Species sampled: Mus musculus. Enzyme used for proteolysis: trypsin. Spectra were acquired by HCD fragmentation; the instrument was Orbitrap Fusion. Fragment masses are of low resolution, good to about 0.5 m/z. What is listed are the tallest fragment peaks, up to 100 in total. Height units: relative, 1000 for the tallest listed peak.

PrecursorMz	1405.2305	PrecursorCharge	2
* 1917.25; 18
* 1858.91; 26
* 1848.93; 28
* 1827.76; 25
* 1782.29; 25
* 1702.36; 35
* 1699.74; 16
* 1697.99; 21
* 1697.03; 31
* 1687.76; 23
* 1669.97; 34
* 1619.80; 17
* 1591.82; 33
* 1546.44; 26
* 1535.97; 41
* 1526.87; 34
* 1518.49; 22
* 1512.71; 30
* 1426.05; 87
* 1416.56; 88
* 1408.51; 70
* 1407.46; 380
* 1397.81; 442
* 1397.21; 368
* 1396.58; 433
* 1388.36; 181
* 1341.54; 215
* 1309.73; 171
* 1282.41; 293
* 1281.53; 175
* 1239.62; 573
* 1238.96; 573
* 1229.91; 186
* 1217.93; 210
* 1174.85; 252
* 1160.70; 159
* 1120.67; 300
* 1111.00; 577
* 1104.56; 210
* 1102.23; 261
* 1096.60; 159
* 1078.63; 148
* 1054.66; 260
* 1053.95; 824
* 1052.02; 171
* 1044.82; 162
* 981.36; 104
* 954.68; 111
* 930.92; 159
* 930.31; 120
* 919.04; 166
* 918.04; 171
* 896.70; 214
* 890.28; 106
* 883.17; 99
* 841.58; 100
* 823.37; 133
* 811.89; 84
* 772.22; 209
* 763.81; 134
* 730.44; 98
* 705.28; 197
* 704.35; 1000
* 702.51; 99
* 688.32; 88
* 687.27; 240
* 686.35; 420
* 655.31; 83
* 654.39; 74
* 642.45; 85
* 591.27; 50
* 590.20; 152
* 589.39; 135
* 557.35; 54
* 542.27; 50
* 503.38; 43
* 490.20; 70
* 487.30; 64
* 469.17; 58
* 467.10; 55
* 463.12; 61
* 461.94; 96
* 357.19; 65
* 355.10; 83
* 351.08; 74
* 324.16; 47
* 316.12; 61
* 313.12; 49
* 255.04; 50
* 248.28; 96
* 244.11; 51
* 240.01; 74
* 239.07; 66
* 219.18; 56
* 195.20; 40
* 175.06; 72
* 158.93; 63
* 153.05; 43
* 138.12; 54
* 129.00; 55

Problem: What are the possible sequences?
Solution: FADQKNPPNQSSNERPPSLLVIETK
Est. probability: 99%

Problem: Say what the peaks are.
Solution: 129.00 y(1)-H2O; 219.18 b(2); 248.28 y(2); 316.12 b(3)-H2O; 490.20 y(4); 589.39 y(5); 590.20 b(5); 591.27 b(5) 13C; 686.35 b(6)-H2O; 702.51 y(6); 704.35 b(6); 705.28 b(6) 13C; 954.68 b(17)++; 1053.95 y(19)++; 1054.66 b(19)++; 1078.63 y(10)-H2O; 1096.60 y(10); 1111.00 y(20)++ or b(20)++; 1160.70 b(21)++; 1174.85 y(21)++; 1238.96 y(22)++; 1396.58 precursor-H2O++; 1397.21 precursor-NH3++; 1669.97 y(15)

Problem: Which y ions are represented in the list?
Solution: y2, y4, y5, y6, y10, y15, y19, y21 and y22.

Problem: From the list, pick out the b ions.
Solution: b2, b5, b6, b17, b19 and b21.